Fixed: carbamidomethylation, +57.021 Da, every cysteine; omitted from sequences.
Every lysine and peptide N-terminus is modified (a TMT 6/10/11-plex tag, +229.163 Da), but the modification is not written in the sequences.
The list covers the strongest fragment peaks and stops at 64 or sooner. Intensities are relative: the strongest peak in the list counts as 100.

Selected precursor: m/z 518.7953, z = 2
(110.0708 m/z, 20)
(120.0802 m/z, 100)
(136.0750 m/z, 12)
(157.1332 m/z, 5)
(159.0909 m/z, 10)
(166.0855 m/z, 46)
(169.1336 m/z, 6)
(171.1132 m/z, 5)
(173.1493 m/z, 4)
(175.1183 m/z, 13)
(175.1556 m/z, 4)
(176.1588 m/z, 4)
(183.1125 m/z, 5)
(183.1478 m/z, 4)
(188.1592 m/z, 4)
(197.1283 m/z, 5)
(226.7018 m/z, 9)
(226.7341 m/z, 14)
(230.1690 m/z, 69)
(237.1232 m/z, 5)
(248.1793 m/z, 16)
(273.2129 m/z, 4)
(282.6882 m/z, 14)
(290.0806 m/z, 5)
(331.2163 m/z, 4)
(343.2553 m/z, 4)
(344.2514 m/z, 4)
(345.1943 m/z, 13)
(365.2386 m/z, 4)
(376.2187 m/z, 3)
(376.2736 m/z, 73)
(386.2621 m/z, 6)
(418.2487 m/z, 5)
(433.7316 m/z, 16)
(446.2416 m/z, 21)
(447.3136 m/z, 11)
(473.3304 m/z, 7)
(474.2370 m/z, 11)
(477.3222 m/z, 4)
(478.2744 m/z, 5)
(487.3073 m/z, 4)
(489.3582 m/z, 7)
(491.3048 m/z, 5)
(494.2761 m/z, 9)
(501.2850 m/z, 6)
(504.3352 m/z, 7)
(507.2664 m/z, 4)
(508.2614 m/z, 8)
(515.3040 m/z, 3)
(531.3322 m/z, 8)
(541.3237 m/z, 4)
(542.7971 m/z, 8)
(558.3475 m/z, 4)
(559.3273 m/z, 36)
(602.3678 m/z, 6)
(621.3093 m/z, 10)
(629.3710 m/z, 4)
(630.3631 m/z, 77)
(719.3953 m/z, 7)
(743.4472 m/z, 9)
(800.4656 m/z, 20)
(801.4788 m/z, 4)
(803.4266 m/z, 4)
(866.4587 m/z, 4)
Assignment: DTIAIGAF
Reliability: fairly high, 95%
PTMs: only the fixed ones; Formula: C45[13C]4H78N9[15N]O14; Calculated mass: 1035.5804 Da; Precursor mass error: -4.1 ppm; Matched intensity: 51%; Precursor neutral mass: 1035.576 Da; Cleavage: one end was not made by the enzyme; Order not shown by the fragments: none
Assigned peaks:
120.0802,immonium F
166.0855,y1
171.1132,IG internal
230.1690,intact tag
237.1232,y2
345.1943,b1
418.2487,a2
446.2416,b2
531.3322,a3
541.3237,b3-H2O
559.3273,b3
602.3678,a4
630.3631,b4
743.4472,b5
800.4656,b6
801.4788,b6 M+1

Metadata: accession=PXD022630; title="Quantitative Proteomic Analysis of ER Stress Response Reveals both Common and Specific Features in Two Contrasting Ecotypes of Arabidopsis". Organism of origin: Arabidopsis thaliana. The sample: material: whole seedlings. Cleaved with trypsin. MS/MS on Q Exactive, fragmentation by HCD.